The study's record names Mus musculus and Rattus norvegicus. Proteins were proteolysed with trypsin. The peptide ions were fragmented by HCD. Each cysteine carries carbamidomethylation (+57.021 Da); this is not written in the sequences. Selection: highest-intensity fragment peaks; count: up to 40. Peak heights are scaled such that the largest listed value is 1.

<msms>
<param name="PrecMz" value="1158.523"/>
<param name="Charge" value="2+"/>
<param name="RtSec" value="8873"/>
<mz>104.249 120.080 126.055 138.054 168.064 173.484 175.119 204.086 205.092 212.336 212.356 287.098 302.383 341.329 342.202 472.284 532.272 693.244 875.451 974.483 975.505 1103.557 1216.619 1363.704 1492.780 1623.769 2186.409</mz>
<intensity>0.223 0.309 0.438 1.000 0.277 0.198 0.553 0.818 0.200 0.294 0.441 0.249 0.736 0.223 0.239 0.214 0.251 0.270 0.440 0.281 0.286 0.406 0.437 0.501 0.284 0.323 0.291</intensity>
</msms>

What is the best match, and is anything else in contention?
NGDENYMEFLEVLTEQ[Deamidated]LDR (very likely)

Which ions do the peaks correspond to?
imm. F 120.08, y1 175.12, b3 287.10, LEV internal 342.20, y4 532.27, b6 693.24, y7 875.45, y9 1103.56, y10 1216.62, y11 1363.70, y12 1492.78, y13 1623.77

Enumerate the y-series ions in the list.
y1, y4, y7, y9, y10, y11, y12 and y13.

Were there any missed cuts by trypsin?
None present.

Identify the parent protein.
Solute carrier family 12 member 5 (Slc12a5, Q91V14, Mus musculus), residues 1104 to 1122 (not unique: other genes encoding it, 1).

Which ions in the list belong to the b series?
b3 and b6.